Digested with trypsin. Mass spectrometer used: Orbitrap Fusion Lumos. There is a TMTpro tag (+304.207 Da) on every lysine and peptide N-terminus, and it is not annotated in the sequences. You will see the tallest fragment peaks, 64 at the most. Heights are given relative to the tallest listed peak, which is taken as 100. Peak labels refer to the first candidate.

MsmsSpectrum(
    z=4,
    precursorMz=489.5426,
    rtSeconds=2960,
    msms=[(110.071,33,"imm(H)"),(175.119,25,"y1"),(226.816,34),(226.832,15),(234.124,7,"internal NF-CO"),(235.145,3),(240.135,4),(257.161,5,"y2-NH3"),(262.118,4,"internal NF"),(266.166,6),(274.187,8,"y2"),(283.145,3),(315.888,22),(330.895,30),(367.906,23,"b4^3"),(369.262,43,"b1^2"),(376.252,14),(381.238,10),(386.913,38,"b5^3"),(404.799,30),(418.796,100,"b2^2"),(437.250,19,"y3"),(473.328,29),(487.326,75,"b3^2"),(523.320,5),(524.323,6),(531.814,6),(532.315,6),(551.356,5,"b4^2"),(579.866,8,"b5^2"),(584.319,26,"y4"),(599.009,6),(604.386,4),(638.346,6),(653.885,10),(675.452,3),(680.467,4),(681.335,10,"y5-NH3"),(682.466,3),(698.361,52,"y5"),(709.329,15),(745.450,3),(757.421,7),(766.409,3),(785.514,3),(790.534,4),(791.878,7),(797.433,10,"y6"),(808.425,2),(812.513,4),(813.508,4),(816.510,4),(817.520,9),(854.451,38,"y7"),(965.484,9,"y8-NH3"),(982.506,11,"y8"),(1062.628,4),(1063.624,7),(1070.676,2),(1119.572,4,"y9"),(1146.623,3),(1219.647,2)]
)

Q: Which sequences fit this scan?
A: KVHQGVNFYVR
Estimated confidence: 99%

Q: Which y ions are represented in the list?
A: y1, y2, y3, y4, y5, y6, y7, y8 and y9.

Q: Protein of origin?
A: ABC-type organic solvent resistance transport system ATP-binding protein (Bd3412, Q6MHX2), residues 22 to 32.

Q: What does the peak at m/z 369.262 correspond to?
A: At m/z 369.262: b1^2, corresponding to the first residue (K), charge 2+.

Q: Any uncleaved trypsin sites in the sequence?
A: Yes, 1; the enzyme did not cut after K1.